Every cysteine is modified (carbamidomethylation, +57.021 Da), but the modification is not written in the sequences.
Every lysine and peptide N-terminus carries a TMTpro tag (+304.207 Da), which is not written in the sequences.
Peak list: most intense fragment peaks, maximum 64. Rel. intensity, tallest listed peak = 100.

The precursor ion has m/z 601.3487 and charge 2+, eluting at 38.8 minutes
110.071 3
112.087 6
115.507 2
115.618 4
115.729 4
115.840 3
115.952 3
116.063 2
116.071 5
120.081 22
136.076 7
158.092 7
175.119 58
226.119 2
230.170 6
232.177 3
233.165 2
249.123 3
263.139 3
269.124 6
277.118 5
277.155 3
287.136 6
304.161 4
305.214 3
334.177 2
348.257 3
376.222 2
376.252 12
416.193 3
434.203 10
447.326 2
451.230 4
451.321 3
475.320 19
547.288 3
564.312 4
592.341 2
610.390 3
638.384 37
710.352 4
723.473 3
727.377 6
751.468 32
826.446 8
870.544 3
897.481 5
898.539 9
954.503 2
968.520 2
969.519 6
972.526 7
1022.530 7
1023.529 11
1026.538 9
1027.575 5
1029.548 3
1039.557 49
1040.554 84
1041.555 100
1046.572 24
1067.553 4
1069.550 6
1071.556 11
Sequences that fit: {"AVYLFER": 0.99}
Modifications: only the fixed ones; Chemical formula: C51[13C]7H89N11[15N]2O14; Monoisotopic mass: 1200.6827 Da; Precursor mass error: +0.1 ppm; Share of listed intensity explained: 42%; Protein: Methylcrotonoyl-CoA carboxylase subunit alpha, mitochondrial (Mccc1, Q99MR8); Taxon: Mus musculus; Specificity: one end was not made by the enzyme; Stretches of unproven order: none
Peak annotations:
175.119 y(1)
304.161 y(2)
451.230 y(3)
564.312 y(4)
727.377 y(5)
826.446 y(6)
376.252 b(1)
475.320 b(2)
638.384 b(3)
751.468 b(4)
898.539 b(5)
1027.575 b(6)
158.092 y(1)-NH3
287.136 y(2)-NH3
434.203 y(3)-NH3
547.288 y(4)-NH3
710.352 y(5)-NH3
348.257 a(1)
447.326 a(2)
610.390 a(3)
723.473 a(4)
870.544 a(5)
592.341 prec-H2O^2
376.222 internal VYL
112.087 imm. R-NH3
120.081 imm. F
136.076 imm. Y
305.214 intact tag

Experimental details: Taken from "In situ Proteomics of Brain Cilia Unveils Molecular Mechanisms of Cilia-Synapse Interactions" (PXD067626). The specimen is from Mus musculus. Digest: trypsin. Fragmentation type: HCD.